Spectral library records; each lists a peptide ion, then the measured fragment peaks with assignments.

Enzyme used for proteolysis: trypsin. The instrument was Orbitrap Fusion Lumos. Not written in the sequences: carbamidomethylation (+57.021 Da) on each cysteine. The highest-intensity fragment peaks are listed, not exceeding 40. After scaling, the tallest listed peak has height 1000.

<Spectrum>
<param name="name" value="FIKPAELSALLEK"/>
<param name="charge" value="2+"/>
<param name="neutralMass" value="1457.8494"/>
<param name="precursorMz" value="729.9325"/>
<mass_to_charge>1198.701 1144.598 1070.609 1052.601 1043.548 973.553 958.556 902.520 880.488 810.469 762.435 712.380 682.376 660.393 654.384 615.382 600.367 599.857 599.375 569.294 551.284 502.322 438.197 411.224 386.204 340.187 332.196 328.187 298.141 261.160 258.145 233.165 229.119 215.139 197.128 175.119 157.097 147.113 136.076 129.102</mass_to_charge>
<ab>112 74 1000 90 103 104 248 70 82 72 90 213 213 111 80 257 85 101 131 181 121 92 71 112 87 76 84 101 190 89 100 315 115 71 122 271 74 114 133 757</ab>
<ann>"y11" "" "" "b10-H2O" "" "y9" "" "y8" "" "" "" "" "" "y6" "" "" "" "y11^2" "" "PAELSA internal" "" "y4" "" "PAEL internal" "" "" "" "" "PAE internal" "b2" "y2-H2O" "a2" "" "" "" "" "" "y1" "" "y1-H2O"</ann>
</Spectrum>
Assignment confidence: 0.99